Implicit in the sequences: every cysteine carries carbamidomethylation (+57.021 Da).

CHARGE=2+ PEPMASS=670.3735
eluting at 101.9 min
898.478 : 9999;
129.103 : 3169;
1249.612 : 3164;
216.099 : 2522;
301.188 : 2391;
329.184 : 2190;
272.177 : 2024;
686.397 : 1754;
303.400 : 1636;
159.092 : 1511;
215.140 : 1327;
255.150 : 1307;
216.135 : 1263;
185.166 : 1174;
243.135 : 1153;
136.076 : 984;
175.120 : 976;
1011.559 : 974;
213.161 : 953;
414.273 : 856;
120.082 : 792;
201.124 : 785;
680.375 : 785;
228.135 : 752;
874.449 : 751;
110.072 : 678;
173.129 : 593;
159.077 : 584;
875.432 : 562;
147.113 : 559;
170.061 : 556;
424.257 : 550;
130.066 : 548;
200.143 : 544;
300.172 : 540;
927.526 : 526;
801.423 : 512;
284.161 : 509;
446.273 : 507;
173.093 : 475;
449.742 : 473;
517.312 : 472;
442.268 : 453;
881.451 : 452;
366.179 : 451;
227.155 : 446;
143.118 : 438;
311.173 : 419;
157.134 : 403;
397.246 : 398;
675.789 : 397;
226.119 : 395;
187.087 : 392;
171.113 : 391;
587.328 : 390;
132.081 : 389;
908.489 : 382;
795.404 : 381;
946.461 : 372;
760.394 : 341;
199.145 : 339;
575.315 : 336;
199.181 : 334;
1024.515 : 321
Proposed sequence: TGGLLPDVNANIR
Reliability: 99%
Could also be: none in contention
Modifications: none; Monoisotopic mass: 1338.7256 Da; Precursor mass error: +5.1 ppm; Cleavages seen: 8 of 12; Protein match: DEAD box protein 21E2 (Dbp21E2, Q9VPT3); Protein's organism: Drosophila melanogaster
Explained peaks: 159.077 = b_2; 175.120 = y_1; 216.099 = b_3; 228.135 = internal GGL; 301.188 = a_4; 311.173 = b_4-H2O; 329.184 = b_4; 414.273 = a_5; 424.257 = b_5-H2O; 442.268 = b_5; 449.742 = y_8++; 587.328 = y_5; 686.397 = y_6; 801.423 = y_7; 881.451 = y_8-NH3; 898.478 = y_8; 1011.559 = y_9

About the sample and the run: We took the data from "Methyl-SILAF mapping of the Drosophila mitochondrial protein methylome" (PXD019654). The sample is from Drosophila melanogaster. Protease: trypsin. Fragmented using HCD.